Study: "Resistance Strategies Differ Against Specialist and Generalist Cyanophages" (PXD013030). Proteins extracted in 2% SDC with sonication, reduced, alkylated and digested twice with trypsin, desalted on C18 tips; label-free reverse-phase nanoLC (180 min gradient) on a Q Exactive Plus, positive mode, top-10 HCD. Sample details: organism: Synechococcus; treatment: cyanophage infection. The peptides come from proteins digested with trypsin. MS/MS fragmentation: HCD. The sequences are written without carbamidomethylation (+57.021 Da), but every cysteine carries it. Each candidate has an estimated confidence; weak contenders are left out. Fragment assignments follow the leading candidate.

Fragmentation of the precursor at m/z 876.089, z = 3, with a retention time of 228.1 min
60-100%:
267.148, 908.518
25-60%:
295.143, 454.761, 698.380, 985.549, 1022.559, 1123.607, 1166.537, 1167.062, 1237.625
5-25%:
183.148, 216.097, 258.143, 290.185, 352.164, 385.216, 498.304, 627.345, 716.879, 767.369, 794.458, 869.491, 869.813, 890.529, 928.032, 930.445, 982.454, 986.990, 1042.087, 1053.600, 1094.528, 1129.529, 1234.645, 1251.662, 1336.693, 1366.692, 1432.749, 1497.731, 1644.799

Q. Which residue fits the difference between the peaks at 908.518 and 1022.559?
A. Measured gap 114.041 versus residue mass 114.043: a match to asparagine (N).

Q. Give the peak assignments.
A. 216.097 [internal SQ] | 267.148 [a2] | 295.143 [b2] | 352.164 [b3] | 385.216 [y3] | 454.761 [y8^2] | 498.304 [y4] | 627.345 [y5] | 698.380 [y6] | 767.369 [b7] | 908.518 [y8] | 930.445 [y16^2] | 982.454 [b9] | 986.990 [y17^2] | 1022.559 [y9] | 1094.528 [y19^2] | 1123.607 [y10] | 1129.529 [b10] | 1234.645 [y11-17] | 1251.662 [y11] | 1366.692 [y12] | 1497.731 [y13] | 1644.799 [y14]

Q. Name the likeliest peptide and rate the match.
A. FFGSSQLSQFMDQTNPLAELTHK
Certainty: 0.99
Competing matches: nothing close

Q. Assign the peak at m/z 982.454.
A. mz=982.454; ion=b9; description=the first 9 residues (FFGSSQLSQ), charge 1+

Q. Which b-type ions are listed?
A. b2, b3, b7, b9 and b10.

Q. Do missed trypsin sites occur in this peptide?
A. It has none.